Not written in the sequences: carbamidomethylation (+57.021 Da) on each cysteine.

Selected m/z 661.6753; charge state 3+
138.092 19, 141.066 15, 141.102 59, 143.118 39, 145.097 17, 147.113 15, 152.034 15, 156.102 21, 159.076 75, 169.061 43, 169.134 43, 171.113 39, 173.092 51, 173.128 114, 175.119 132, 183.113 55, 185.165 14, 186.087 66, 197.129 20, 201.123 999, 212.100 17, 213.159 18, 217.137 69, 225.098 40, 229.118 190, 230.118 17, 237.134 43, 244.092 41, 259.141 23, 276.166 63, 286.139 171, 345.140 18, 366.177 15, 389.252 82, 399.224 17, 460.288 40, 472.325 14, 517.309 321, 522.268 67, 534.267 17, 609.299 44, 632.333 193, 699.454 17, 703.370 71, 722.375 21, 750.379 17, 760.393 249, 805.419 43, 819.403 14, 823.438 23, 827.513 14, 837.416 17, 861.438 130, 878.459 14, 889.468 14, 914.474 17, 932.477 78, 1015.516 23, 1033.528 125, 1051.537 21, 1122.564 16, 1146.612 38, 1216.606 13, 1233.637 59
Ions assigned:
- 175.119: y1 +R
- 276.166: y2 +T
- 389.252: y3 +I
- 460.288: y4 +A
- 517.309: y5 +G
- 632.333: y6 +D
- 703.370: y7 +A
- 760.393: y8 +G
- 861.438: y9 +T
- 932.477: y10 +A
- 1033.528: y11 +T
- 1146.612: y12 +I
- 1233.637: y13 +S
- 229.118: b2 +DL
- 286.139: b3 +G
- 399.224: b4 +L
- 750.379: b7 +DVH
- 837.416: b8 +S
- 1051.537: b10 +IT
- 1122.564: b11 +A
- 259.141: y2-NH3
- 914.474: y10-H2O
- 1015.516: y11-H2O
- 1216.606: y13-NH3
- 819.403: b8-H2O
- 201.123: a2
- 141.066: internal TG-H2O
- 143.118: internal LG-CO
- 145.097: internal TA-CO
- 159.076: internal TG
- 171.113: internal LG
- 173.092: internal TA
- 225.098: internal HS
- 237.134: internal VH
- 244.092: internal GAD
- 345.140: internal TGAD
Assignment: DLGLDVHSITATGADGAITR [very high]
PTMs: none | Formula: C83H139N25O31 | Monoisotopic mass: 1982.0069 Da | Precursor error: -1.4 ppm

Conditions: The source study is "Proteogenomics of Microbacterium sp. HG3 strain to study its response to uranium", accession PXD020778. The biological source of the sample is Microbacterium sp. Experimental condition: strain: HG3. Digestion of the proteins employed trypsin. MS/MS acquired on Q Exactive HF.